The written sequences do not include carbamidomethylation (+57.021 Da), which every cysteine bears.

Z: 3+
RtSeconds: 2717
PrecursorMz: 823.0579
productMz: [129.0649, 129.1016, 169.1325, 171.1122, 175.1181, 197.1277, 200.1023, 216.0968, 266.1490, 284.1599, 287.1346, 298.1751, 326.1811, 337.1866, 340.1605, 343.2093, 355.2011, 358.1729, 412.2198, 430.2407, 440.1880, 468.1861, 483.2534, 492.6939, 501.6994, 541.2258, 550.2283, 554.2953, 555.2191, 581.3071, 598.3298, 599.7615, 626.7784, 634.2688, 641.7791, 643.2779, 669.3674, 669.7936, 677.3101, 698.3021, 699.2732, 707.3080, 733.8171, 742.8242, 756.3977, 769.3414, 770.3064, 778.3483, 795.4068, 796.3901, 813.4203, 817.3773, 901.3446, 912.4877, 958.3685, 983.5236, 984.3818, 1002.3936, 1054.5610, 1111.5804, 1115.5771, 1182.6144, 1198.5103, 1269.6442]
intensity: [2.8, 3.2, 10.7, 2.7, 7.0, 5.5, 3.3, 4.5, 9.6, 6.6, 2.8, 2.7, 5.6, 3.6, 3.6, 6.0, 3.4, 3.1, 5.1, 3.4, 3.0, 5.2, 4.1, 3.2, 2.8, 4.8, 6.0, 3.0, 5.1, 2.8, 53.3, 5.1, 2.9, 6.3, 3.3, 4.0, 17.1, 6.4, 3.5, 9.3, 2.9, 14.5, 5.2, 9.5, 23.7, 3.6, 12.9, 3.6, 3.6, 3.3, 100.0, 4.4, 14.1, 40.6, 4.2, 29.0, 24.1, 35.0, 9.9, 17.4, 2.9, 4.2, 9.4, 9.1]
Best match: SDQHSSGAMTPVSAGAAVGSAPASPAR
Assignment confidence: almost certain
Formula: C100H163N33O38S; Intensity explained: 94%; From protein: Alveolin domain containing intermediate filament IMC4 (ALV4, A0A125YPZ0); Protein positions: 386-412; Order taken from the database: S1-H4, S6-G7, P22-A23, P25-A26
Ions assigned:
* 813.4203 = y9+
* 598.3298 = y6+
* 912.4877 = y10+
* 1002.3936 = b10+
* 983.5236 = y11+
* 984.3818 = b10-H2O+
* 756.3977 = y8+
* 1111.5804 = y13+
* 669.3674 = y7+
* 707.3080 = b15++
* 901.3446 = b9+
* 770.3064 = b8+
* 169.1325 = int. PV-CO
* 1054.5610 = y12+
* 266.1490 = int. PVS-H2O
* 742.8242 = b16++
* 1198.5103 = b12+
* 698.3021 = b15-H2O++
* 1269.6442 = y15+
* 175.1181 = y1+
* 284.1599 = int. PVS
* 669.7936 = b14-H2O++
* 634.2688 = b13-H2O++
* 343.2093 = y3+
* 550.2283 = b11++
* 326.1811 = y3-NH3+
* 197.1277 = int. PV
* 468.1861 = b4+
* 733.8171 = b16-H2O++
* 599.7615 = b12++
* 412.2198 = int. PVSAG
* 555.2191 = b5+
* 541.2258 = b11-H2O++
* 216.0968 = int. SGA
* 817.3773 = parent-NH3+++
* 1182.6144 = y14+
* 483.2534 = int. PVSAGA
* 643.2779 = b13++
* 778.3483 = b17++
* 795.4068 = y9-H2O+
* 769.3414 = b17-H2O++
* 430.2407 = y4+
* 200.1023 = int. AGA
* 796.3901 = y9-NH3+
* 492.6939 = b10-H2O++
* 440.1880 = a4+
* 699.2732 = b7+
* 501.6994 = b10++
* 287.1346 = int. SAGA
* 581.3071 = y6-NH3+
* 129.0649 = int. GA
* 171.1122 = int. AV
* 298.1751 = int. TPV

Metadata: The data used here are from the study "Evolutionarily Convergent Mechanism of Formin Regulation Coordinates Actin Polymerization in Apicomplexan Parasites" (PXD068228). The sample was obtained from Toxoplasma gondii ME49. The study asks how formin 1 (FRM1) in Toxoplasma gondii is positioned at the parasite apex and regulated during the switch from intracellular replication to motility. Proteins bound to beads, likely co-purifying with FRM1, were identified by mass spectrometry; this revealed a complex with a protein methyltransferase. The sample: strain: ME49; extract: in-gel tryptic digest. Proteolysis: trypsin. Measurements were performed with Orbitrap Eclipse as the instrument.